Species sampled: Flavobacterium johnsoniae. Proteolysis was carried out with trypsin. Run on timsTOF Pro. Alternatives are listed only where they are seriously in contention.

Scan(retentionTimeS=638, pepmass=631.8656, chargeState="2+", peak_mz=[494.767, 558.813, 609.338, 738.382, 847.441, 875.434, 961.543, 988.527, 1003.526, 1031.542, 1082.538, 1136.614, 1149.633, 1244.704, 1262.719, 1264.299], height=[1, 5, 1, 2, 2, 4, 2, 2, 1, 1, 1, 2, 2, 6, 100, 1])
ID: ISH(cam)LTEHLKK (0.35)
Assigned peaks: y9 (1149.633); b5 (609.338); b6 (738.382); b7 (875.434); b8 (988.527); b8^2 (494.767); b9^2 (558.813); a7 (847.441); parent (1262.719)